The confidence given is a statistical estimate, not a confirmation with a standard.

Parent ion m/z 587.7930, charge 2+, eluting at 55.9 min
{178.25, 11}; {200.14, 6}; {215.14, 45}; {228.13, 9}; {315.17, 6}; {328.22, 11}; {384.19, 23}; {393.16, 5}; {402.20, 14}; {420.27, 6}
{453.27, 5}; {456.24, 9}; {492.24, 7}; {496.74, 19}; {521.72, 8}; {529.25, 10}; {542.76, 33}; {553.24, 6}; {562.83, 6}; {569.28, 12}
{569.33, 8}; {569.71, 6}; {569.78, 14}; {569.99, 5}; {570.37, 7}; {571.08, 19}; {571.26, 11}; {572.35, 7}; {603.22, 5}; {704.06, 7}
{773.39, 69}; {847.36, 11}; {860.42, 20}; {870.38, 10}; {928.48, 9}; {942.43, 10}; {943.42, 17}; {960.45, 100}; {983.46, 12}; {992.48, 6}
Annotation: y2 +PV = 215.14, y3 +L = 328.22, y7 = 773.39, y8 +S = 860.42, b2 +NL = 228.13, b3 +S = 315.17, b4 +S = 402.20, b8 = 847.36, b9 +L = 960.45, b4-H2O = 384.19, b9-H2O = 942.43, b9-NH3 = 943.42, a2 = 200.14
Plausible peptides: {"NLSSPSNM(ox)LPV": "99%"}
PTMs: oxidation on M8; Chemical formula: C49H83N13O18S; Calculated monoisotopic mass: 1173.5700 Da; Error: +1.3 ppm; Explained intensity: 56%; Bonds covered: 5 of 10; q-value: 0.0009; Organism: Homo sapiens; Observed mass: 1173.571 Da

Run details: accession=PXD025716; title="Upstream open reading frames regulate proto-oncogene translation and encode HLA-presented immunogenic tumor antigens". Source organism: Homo sapiens. HLA class I immunoaffinity purification with pan-HLA antibody W6/32 from CD34-enriched progenitor cells; peptides separated on 25 cm PepMap nano-LC column, 90 min gradient, Orbitrap Fusion Lumos, data-dependent top-speed CID, m/z 400–650. Sample details: material: CD34-enriched hematopoietic progenitor cells from mobilized blood; clinical group: benign (no hematological malignancy); extract: HLA class I peptides (W6/32 immunoaffinity); method: nano-LC-MS/MS, Orbitrap Fusion Lumos, CID, positive. There was no protease digestion in this experiment. How were the ions fragmented? By CID.